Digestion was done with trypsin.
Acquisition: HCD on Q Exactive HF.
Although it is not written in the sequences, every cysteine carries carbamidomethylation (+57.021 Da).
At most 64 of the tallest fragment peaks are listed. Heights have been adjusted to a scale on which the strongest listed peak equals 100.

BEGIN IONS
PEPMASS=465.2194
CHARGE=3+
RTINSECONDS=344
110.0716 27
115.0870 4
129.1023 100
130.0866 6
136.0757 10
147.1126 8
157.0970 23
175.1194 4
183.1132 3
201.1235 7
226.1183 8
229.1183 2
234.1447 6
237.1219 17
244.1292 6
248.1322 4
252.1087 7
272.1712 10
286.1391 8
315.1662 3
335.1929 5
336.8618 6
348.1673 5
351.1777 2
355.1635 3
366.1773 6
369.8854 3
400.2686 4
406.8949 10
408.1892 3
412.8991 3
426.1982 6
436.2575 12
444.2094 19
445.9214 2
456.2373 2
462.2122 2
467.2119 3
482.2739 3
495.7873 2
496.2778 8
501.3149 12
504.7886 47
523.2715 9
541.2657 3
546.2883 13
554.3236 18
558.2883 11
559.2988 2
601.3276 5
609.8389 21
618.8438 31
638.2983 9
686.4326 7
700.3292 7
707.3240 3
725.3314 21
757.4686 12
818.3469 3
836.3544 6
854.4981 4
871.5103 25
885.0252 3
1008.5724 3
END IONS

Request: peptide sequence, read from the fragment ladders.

The precursor has m/z 465.2194 and charge 3+, which gives a neutral mass of 1392.636 Da.

With water plus a proton (19.018) as the starting point, the y ladder from the C-terminus reads:
y1 147.1126: +128.0948 = K
y2 234.1447: +87.0321 = S
y3 335.1929: +101.0482 = T
y5 523.2715: +188.0786 = a gap (could be G + M, or S + T, in either order)
y6 638.2983: +115.0268 = D
y7 725.3314: +87.0331 = S
Remainder from the last y ion to MH+: 668.31 = an unassigned stretch

b ladder from the N-terminus, baseline proton = 1.007:
b2 244.1292: +243.1219 = a gap (could be D + K, or R + S, in either order)
b3 315.1662: +71.0370 = A
b4 444.2094: +129.0432 = E
b5 541.2657: +97.0563 = P

Given the precursor mass, the b ion at 541.2657 and the y ion at 725.3314 break bonds that are 128.05 apart: Q

So far the sequence reads <243.1219>AEPQSD<188.0786>TSK, with masses in place of the unread parts.

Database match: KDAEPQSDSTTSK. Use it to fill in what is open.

KD weighs 243.122, for the gap of 243.1219.
ST weighs 188.080, for the gap of 188.0786.
Peptide mass: 1392.637 Da (calculated).

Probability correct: 0.99
Ions assigned: y1-18 (129.1023), y1-17 (130.0866), y1 (147.1126), b2-18 (226.1183), y2 (234.1447), b2 (244.1292), b3 (315.1662), y3 (335.1929), b4-18 (426.1982), b4 (444.2094), y9-17^2 (467.2119), y5 (523.2715), b5 (541.2657), y6 (638.2983), y7-18 (707.3240), y7 (725.3314)